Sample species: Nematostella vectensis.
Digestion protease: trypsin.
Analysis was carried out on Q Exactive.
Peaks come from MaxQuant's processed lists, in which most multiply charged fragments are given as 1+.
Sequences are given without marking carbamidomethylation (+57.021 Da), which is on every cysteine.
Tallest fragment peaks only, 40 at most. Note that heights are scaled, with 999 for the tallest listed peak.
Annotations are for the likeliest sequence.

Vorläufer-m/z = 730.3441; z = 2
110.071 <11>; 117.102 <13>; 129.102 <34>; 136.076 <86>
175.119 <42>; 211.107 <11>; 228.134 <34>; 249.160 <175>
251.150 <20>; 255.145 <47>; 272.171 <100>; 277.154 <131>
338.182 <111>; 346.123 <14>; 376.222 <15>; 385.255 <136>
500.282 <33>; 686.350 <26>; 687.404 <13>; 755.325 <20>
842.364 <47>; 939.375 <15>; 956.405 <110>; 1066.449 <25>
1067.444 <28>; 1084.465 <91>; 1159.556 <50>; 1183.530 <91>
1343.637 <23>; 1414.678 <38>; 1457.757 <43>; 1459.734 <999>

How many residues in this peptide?
12 amino acid residues.

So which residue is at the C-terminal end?
R (arginine).

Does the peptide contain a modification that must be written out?
No, none.

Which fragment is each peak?
136.076 (Imm-Y); 175.119 (y1); 249.160 (a2); 277.154 (b2); 338.182 (y2); 376.222 (b3); 755.325 (y6); 842.364 (y7); 939.375 (y8-NH3); 956.405 (y8); 1066.449 (y9-H2O); 1067.444 (y9-NH3); 1084.465 (y9); 1183.530 (y10)

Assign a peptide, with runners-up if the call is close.
1) YIVQNSNSTDYR, 0.99

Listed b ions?
b2 and b3.

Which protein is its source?
Importin-5 (NEMVEDRAFT_v1g235624, A7SKV7), residues 524 to 535.

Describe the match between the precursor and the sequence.
Compared with the calculated m/z (730.3442), the error amounts to -0.2 ppm.